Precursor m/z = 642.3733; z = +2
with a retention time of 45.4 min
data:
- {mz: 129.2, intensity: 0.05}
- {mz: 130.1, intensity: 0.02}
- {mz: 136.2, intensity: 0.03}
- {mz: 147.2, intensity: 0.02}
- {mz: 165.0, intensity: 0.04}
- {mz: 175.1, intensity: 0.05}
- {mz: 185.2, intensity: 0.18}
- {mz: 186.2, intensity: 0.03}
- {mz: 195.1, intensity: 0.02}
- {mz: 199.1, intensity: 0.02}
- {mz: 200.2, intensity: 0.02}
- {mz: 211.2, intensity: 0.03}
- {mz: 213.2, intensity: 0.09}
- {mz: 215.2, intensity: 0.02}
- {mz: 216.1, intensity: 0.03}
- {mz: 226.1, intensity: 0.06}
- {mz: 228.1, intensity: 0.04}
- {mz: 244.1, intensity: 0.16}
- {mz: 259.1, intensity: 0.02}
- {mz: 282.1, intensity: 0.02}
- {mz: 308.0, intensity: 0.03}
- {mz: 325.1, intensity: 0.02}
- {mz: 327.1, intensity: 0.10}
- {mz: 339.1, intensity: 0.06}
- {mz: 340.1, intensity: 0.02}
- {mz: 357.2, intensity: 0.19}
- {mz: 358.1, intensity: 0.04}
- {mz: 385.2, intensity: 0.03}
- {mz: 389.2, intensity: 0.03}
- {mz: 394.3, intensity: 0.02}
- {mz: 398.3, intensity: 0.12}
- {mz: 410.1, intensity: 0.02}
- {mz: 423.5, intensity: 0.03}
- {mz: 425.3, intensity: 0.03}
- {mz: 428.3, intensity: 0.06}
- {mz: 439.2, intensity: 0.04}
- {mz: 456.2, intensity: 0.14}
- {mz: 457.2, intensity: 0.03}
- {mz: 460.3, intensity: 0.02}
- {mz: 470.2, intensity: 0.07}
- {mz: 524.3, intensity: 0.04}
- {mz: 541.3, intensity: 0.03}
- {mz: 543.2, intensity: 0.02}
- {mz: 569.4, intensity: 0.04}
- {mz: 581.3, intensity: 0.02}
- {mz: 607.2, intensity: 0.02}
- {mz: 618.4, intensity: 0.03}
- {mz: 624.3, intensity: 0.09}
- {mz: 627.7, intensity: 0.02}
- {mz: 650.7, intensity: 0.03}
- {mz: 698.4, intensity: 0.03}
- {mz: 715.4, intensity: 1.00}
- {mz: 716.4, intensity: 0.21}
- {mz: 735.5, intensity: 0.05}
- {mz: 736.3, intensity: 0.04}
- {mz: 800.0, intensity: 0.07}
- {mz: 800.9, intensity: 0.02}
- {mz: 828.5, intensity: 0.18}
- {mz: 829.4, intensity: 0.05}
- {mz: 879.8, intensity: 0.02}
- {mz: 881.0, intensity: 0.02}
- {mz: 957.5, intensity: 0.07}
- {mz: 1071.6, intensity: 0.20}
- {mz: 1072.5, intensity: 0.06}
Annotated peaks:
* 175.1 = y1
* 389.2 = y3
* 460.3 = y4
* 618.4 = y6
* 715.4 = y7
* 828.5 = y8
* 957.5 = y9
* 1071.6 = y10
* 213.2 = b2
* 327.1 = b3
* 456.2 = b4
* 569.4 = b5
* 698.4 = y7-NH3
* 195.1 = b2-H2O
* 439.2 = b4-NH3
* 735.5 = b7-H2O
* 185.2 = a2
* 428.3 = a4
* 541.3 = a5
* 457.2 = b4 M+1
* 716.4 = y7 M+1
* 829.4 = y8 M+1
* 1072.5 = y10 M+1
Rank 1: VLNELPSAATLR 99%
Mods: none
Formula: C56H98N16O18
Monoisotopic mass: 1282.7245 Da
Error: +5.9 ppm
Explained intensity: 61%
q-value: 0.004
Precursor neutral mass: 1282.732 Da
Peptide ends: one end was not made by the enzyme
Residues the ladder does not order: V1-L2, S7-A8, T10-L11

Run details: The sample was sourced from Sus scrofa domesticus. Proteolytic enzyme: trypsin. The fragments were produced by HCD. MS2 resolution: low (0.5 m/z tolerance).